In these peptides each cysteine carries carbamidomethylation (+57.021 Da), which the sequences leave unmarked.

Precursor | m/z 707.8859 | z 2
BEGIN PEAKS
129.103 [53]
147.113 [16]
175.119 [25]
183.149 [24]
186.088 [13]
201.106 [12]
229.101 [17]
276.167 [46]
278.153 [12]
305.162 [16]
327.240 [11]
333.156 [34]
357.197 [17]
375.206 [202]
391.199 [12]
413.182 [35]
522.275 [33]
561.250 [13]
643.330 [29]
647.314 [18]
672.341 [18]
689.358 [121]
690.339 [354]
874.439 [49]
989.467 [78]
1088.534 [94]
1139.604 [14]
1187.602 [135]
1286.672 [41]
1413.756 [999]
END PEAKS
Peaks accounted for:
175.119,y1
276.167,y2
327.240,b3
647.314,y5
874.439,y7
989.467,y8
1088.534,y9
1139.604,b10
1187.602,y10
1286.672,y11
Best candidate: KVVVDNLQQDTR 0.99
Formula: C59H103N19O21
Theoretical neutral mass: 1413.7576 Da
Matched intensity: 20%
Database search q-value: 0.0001
Order taken from the database: N6-L7, Q8-D10

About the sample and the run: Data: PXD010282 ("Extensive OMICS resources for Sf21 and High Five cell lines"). Species in the dataset: Spodoptera frugiperda and Trichoplusia ni. Conditions of this sample: strain: High Five; material: cells; extract: tryptic peptides, high pH reversed-phase prefractionated; method: MaxQuant Andromeda peak list, HCD FTMS. Enzyme: trypsin. Fragment peaks have been charge-reduced to 1+ wherever their charge could be determined.